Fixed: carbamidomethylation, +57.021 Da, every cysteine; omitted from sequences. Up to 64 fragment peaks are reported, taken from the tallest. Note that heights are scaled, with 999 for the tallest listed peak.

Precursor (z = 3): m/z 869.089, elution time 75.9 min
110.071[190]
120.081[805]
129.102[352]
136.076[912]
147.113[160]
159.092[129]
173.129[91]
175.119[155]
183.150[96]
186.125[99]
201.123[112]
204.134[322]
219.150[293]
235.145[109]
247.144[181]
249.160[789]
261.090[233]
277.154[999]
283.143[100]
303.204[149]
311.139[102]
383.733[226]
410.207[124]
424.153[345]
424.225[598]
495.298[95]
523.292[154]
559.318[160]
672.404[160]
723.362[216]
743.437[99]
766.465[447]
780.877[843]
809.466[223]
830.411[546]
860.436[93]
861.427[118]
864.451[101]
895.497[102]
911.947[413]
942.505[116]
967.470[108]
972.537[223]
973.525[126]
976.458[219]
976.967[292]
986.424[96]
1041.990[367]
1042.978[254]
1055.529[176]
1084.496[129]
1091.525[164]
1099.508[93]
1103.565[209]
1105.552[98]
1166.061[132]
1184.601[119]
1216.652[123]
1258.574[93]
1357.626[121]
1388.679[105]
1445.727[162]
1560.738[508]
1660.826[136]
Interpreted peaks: 147.113 y1; 204.134 y2; 303.204 y3; 559.318 y5; 672.404 y6; 809.466 y7; 972.537 y8; 1103.565 y9; 1216.652 y10; 1388.679 y12; 1445.727 y13; 723.362 y13^2+; 1560.738 y14; 780.877 y14^2+; 830.411 y15^2+; 911.947 y16^2+; 976.458 y17^2+; 1041.990 y18^2+; 1091.525 y19^2+; 277.154 b2; 424.225 b3; 523.292 b4; 129.102 y1-H2O; 186.125 y2-H2O; 967.470 y17-H2O^2+; 249.160 a2; 495.298 a4; 219.150 internal-FV-CO; 247.144 internal-FV; 261.090 internal-ME; 283.143 internal-YF-CO; 311.139 internal-YF; 410.207 internal-YFV; 424.153 internal-MEY; 110.071 imm H; 120.081 imm F; 136.076 imm Y; 976.967 y17^2+ isotope
Putative peptide: LYFVMEYVN(+0.98)GGDLMYHIQQVGK
Assignment confidence: 99%
Elemental formula: C120H177N27O34S2
Matched intensity: 77%
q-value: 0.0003
Neutral mass: 2604.245 Da

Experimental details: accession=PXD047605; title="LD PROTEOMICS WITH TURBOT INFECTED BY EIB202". Sample from Scophthalmus maximus. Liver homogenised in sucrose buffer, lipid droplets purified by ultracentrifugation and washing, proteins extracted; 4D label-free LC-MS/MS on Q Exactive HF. The sample: material: liver lipid droplets; time: 48 hours post-injection; treatment: PBS injection (control). Protease used: trypsin. Instrument = Q Exactive HF; fragmentation = HCD.